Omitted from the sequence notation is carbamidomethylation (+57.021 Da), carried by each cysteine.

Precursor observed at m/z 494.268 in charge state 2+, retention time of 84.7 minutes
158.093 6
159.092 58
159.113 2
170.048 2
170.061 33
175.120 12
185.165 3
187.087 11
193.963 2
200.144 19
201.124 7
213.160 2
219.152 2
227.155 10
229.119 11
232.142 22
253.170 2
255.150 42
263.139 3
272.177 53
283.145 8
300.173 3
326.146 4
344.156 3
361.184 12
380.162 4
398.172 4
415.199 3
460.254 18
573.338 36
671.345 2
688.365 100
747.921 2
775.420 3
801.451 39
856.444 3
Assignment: WLDLVEGR, 99%
Mods: none
Molecular formula: C45H70N12O13
Theoretical neutral mass: 986.5185 Da
Intensity explained: 71%
Neutral mass: 986.521 Da
Peak labels: {"y1": 175.120, "y2": 232.142, "y3": 361.184, "y4": 460.254, "y5": 573.338, "y6": 688.365, "y7": 801.451, "b2": 300.173, "b3": 415.199, "y1-NH3": 158.093, "y3-NH3": 344.156, "y6-NH3": 671.345, "a2": 272.177, "int. LV-CO": 185.165, "int. LD-CO": 201.124, "int. LV": 213.160, "int. LD": 229.119, "immonium W": 159.092}

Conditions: Peptides were produced with trypsin as the protease. Acquired on Q Exactive.